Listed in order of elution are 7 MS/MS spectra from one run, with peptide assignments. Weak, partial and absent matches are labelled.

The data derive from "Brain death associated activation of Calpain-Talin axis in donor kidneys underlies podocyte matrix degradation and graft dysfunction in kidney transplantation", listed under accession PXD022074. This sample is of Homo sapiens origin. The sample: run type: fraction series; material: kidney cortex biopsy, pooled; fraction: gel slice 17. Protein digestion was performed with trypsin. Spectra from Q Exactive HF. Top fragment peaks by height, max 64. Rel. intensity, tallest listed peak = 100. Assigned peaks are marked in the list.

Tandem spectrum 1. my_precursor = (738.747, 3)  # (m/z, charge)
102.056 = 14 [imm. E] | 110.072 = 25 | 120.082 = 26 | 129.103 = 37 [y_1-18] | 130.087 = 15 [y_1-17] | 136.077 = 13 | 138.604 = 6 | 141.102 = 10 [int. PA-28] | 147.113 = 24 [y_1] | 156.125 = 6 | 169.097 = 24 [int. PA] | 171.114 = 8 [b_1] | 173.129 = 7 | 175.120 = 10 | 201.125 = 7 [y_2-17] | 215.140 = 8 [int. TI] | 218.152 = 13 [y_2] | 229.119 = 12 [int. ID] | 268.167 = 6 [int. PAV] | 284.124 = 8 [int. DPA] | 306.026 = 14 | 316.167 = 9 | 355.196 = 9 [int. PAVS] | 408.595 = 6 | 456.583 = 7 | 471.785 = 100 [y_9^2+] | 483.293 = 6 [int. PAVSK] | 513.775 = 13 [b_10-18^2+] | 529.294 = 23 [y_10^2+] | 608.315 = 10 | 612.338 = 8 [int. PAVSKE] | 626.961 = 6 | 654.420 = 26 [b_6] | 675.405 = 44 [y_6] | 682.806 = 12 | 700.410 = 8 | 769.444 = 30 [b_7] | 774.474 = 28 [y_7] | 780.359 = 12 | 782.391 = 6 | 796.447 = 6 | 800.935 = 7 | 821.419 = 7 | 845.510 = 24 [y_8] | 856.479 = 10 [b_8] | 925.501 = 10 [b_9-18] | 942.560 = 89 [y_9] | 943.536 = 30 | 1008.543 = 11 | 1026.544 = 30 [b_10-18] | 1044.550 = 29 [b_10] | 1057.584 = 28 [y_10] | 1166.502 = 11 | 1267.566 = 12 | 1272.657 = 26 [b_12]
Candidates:
- [+42.0106]-KGSLLIDSSTIDPAVSKELAK (leaning)
Neutral mass: 2213.219 Da

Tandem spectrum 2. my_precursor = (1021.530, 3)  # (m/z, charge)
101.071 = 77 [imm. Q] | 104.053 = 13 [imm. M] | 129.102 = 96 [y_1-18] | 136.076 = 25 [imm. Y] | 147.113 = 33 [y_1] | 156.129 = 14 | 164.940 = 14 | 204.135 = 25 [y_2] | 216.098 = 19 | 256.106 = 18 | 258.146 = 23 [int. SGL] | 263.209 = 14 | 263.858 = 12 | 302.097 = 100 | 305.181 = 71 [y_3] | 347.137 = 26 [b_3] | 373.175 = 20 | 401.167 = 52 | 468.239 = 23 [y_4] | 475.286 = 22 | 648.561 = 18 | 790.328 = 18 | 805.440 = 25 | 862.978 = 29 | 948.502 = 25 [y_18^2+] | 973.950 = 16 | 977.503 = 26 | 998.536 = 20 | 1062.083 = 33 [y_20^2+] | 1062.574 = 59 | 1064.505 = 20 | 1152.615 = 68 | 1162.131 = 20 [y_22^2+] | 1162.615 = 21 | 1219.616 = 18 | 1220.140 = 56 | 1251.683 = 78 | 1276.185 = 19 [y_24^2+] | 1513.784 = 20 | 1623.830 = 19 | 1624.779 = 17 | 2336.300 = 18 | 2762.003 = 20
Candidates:
- MSQYLDSLKVGDVVEFRGPSGLLTYTGK picked at isotope +2 (fairly confident)
Modifications: none; Intensity explained: 37%; Neutral mass: 3061.568 Da (M+2 peak)

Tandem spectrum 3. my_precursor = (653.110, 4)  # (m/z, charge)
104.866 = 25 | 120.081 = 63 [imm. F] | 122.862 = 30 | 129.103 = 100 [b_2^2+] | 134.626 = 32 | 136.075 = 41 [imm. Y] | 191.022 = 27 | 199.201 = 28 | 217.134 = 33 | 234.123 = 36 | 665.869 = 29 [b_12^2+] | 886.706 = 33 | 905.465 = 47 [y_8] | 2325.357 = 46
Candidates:
- KKNVEPFTSVLSLPYPFASEINK picked at isotope +1 (tentative)
Neutral mass: 2608.411 Da (M+1 peak)

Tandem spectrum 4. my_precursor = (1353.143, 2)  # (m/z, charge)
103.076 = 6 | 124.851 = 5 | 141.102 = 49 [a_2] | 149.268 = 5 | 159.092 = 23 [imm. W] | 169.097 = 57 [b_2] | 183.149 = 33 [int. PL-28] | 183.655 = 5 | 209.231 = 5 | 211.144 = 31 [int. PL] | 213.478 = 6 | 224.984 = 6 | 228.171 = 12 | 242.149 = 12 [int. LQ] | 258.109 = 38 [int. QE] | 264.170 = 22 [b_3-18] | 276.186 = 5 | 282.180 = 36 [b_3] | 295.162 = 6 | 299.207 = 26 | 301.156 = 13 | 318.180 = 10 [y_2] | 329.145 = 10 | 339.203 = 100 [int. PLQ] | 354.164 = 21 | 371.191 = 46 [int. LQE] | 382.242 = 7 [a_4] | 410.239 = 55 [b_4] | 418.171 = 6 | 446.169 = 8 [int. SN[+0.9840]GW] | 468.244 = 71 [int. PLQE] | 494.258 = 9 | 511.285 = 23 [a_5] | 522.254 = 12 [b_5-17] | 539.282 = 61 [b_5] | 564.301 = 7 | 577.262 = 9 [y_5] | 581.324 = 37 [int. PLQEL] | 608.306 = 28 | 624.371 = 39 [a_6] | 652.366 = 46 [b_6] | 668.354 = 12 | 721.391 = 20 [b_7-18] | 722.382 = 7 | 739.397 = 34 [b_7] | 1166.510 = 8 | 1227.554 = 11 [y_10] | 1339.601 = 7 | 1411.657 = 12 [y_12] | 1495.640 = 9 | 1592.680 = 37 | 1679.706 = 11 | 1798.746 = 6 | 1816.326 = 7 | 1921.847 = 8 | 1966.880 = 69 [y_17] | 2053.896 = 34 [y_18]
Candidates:
- APLQELSPAEEEALRMDFTSN[+0.9840]GWL (fairly confident)
Modifications: deamidation on N21; Intensity explained: 77%; Neutral mass: 2704.271 Da

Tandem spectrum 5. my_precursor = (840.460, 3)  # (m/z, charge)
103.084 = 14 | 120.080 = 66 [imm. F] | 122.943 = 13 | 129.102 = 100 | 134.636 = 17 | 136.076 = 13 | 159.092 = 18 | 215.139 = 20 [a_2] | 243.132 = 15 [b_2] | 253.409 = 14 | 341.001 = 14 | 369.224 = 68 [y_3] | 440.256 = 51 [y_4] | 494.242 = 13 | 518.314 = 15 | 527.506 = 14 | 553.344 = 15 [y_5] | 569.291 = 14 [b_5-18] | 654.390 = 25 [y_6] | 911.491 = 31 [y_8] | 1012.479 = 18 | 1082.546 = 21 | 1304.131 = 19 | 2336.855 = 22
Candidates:
- ELKTDFIKIEEFLEQTLAPPR picked at isotope +2 (fairly confident)
Modifications: none; Intensity explained: 48%; Neutral mass: 2518.358 Da (M+2 peak)

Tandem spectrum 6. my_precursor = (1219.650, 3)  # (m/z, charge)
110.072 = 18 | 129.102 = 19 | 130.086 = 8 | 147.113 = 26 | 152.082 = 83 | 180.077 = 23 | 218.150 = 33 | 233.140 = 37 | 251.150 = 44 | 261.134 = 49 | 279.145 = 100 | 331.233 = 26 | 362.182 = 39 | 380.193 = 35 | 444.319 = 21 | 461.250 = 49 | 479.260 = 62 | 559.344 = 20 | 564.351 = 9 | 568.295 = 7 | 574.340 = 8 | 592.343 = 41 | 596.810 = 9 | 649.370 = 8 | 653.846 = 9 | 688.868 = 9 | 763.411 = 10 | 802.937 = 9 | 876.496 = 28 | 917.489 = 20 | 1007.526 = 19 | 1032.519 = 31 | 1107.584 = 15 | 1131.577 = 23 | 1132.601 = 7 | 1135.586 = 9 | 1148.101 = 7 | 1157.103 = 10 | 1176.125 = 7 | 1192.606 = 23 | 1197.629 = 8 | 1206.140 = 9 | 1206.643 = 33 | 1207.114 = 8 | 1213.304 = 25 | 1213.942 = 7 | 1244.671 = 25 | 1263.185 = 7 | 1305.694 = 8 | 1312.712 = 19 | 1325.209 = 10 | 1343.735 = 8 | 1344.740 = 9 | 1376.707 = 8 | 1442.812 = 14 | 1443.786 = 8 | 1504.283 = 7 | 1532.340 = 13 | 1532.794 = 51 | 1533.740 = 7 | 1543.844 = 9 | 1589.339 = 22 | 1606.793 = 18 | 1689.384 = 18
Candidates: unassigned
Neutral mass: 3655.928 Da

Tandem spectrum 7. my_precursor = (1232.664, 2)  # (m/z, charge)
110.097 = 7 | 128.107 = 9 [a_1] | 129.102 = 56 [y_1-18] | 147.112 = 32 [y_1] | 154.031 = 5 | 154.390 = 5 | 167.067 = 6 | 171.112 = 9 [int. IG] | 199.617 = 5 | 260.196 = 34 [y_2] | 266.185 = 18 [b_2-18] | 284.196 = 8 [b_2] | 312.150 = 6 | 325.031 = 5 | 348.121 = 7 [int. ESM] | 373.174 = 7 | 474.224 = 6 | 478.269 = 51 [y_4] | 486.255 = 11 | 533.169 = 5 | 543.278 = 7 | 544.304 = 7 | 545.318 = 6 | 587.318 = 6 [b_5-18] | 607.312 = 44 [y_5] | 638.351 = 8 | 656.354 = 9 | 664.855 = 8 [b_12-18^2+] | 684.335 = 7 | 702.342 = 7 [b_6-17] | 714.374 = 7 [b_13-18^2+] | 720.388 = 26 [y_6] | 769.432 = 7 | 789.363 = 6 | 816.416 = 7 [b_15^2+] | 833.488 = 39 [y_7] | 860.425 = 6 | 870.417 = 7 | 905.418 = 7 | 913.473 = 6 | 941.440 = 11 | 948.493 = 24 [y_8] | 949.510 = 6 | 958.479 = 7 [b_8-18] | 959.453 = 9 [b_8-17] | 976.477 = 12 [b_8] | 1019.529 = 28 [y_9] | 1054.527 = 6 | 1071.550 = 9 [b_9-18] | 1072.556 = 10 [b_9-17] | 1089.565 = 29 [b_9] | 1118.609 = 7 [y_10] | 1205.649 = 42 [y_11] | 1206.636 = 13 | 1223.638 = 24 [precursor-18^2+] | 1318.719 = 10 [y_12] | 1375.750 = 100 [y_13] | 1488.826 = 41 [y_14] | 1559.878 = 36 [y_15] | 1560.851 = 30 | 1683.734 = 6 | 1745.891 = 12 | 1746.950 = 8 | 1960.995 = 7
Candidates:
- [+42.0106]-LKGYTNWAIGLSVADLIESMLK (leaning)
- LK[+42.0106]GYTNWAIGLSVADLIESMLK (doubtful)
Positional isomers that this scan does not fully resolve.
Neutral mass: 2463.313 Da